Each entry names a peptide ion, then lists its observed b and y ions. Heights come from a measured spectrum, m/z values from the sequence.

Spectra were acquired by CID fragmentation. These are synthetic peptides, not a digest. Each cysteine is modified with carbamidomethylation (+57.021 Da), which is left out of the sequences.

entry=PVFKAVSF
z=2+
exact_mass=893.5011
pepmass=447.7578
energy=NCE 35
166.086  260 [y1]
197.128  260 [b2]
236.650  30 [b4++]
253.118  220 [y2]
276.163  10 [y5++]
321.702  30 [b6++]
344.197  50 [b3]
352.187  20 [y3]
365.218  100 [b7++]
423.224  40 [y4]
472.292  30 [b4]
543.329  30 [b5]
551.319  70 [y5]
642.397  240 [b6]
698.387  999 [y6]
729.429  220 [b7]
797.456  110 [y7]

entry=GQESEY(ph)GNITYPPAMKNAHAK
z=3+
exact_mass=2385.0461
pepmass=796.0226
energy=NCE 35
315.130  70 [b3]
400.216  10 [y7++]
402.162  10 [b4]
426.246  10 [y4]
435.734  20 [y8++]
484.261  80 [y9++]
531.205  40 [b5]
532.787  999 [y10++]
540.289  20 [y5]
614.319  180 [y11++]
664.843  180 [y12++]
668.384  30 [y6]
721.385  100 [y13++]
774.234  100 [b6]
778.406  549 [y14++]
799.424  10 [y7]
806.917  150 [y15++]
870.461  20 [y8]
928.432  340 [y16++]
945.299  20 [b8]
967.514  70 [y9]
992.953  110 [y17++]
1036.469  490 [y18++]
1058.383  40 [b9]
1064.567  220 [y10]
1084.959  30 [b19++]
1100.990  180 [y19++]
1120.478  30 [b20++]
1159.430  30 [b10]
1227.630  10 [y11]
1322.494  110 [b11]

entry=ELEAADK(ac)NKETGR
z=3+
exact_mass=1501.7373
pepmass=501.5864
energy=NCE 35
232.140  10 [y2]
243.134  30 [b2]
295.666  30 [y5++]
333.188  120 [y3]
352.688  60 [y6++]
372.177  20 [b3]
400.195  10 [b7++]
437.741  120 [y7++]
443.214  10 [b4]
457.217  20 [b8++]
462.231  210 [y4]
495.254  789 [y8++]
521.264  20 [b9++]
530.773  649 [y9++]
566.291  999 [y10++]
630.813  390 [y11++]

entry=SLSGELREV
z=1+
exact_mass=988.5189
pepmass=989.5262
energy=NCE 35
288.155  10 [b3]
403.230  60 [y3]
474.219  60 [b5]
516.314  999 [y4]
587.304  50 [b6]
645.357  30 [y5]
702.378  100 [y6]
743.405  719 [b7]
789.410  160 [y7]
872.447  539 [b8]
902.494  40 [y8]

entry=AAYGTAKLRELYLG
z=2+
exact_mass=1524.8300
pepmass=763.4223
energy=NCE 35
306.145  30 [b3]
352.187  30 [y3]
363.166  30 [b4]
464.214  60 [b5]
465.271  30 [y4]
466.769  20 [b9++]
531.291  60 [b10++]
531.819  50 [y9++]
535.251  90 [b6]
582.343  50 [y10++]
587.833  180 [b11++]
594.313  10 [y5]
610.854  170 [y11++]
663.346  70 [b7]
669.364  619 [b12++]
692.385  609 [y12++]
725.906  999 [b13++]
727.904  110 [y13++]
750.414  140 [y6]
776.430  100 [b8]
863.499  490 [y7]
932.531  100 [b9]
991.594  310 [y8]
1061.574  90 [b10]
1062.631  280 [y9]
1163.678  80 [y10]
1174.658  210 [b11]
1220.700  120 [y11]
1337.721  70 [b12]
1383.763  30 [y12]

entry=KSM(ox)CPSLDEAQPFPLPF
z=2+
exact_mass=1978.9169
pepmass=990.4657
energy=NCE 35
376.223  10 [y3]
473.276  240 [y4]
523.200  40 [b4]
568.242  10 [b10++]
620.344  40 [y5]
707.285  20 [b6]
717.397  559 [y6]
754.331  70 [b13++]
802.858  70 [b14++]
820.369  110 [b7]
845.456  160 [y7]
859.400  669 [b15++]
907.926  220 [b16++]
916.493  50 [y8]
935.396  140 [b8]
1045.535  40 [y9]
1064.439  70 [b9]
1135.476  200 [b10]
1160.562  50 [y10]
1263.534  999 [b11]
1360.587  40 [b12]
1457.731  80 [y13]
1507.656  699 [b13]
1617.762  20 [y14]
1717.792  460 [b15]

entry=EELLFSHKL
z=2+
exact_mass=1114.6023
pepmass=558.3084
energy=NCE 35
242.648  60 [y4++]
259.092  230 [b2]
260.197  220 [y2]
372.177  310 [b3]
372.724  90 [y6++]
397.256  150 [y3]
429.266  340 [y7++]
484.288  719 [y4]
485.261  230 [b4]
492.761  549 [b8++]
493.787  140 [y8++]
631.356  999 [y5]
632.329  360 [b5]
719.361  30 [b6]
744.440  460 [y6]
856.420  90 [b7]
857.524  370 [y7]
984.515  80 [b8]

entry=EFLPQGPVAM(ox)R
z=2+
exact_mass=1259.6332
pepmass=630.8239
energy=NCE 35
277.118  110 [b2]
322.154  20 [y2]
390.202  90 [b3]
393.191  70 [y3]
436.226  999 [y8++]
492.768  250 [y9++]
589.313  90 [y5]
615.314  20 [b5]
646.334  230 [y6]
672.335  20 [b6]
774.393  40 [y7]
868.456  20 [b8]
871.445  539 [y8]
984.530  20 [y9]

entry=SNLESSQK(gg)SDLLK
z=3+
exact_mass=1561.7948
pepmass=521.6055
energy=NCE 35
187.144  10 [y3++]
202.082  290 [b2]
244.658  10 [y4++]
260.197  30 [y2]
315.166  100 [b3]
373.281  70 [y3]
409.243  300 [y6++]
444.209  80 [b4]
473.272  90 [y7++]
488.308  60 [y4]
494.738  80 [b8++]
516.788  20 [y8++]
531.241  10 [b5]
538.254  10 [b9++]
560.304  949 [y9++]
575.340  200 [y5]
595.768  40 [b10++]
618.273  20 [b6]
624.825  629 [y10++]
652.310  30 [b11++]
681.367  999 [y11++]
708.852  50 [b12++]
738.389  100 [y12++]
746.332  30 [b7]
817.478  40 [y6]

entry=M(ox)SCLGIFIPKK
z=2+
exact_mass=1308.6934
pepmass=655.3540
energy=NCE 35
235.075  40 [b2]
275.208  30 [y2]
372.261  999 [y3]
373.252  150 [y6++]
395.105  180 [b3]
485.345  230 [y4]
508.189  70 [b4]
538.320  40 [y9++]
565.211  40 [b5]
581.836  30 [y10++]
632.413  420 [y5]
678.295  80 [b6]
745.497  100 [y6]
802.519  529 [y7]
825.363  240 [b7]
915.603  180 [y8]
938.447  460 [b8]
1035.500  10 [b9]
1075.633  130 [y9]
1162.665  30 [y10]
1163.595  50 [b10]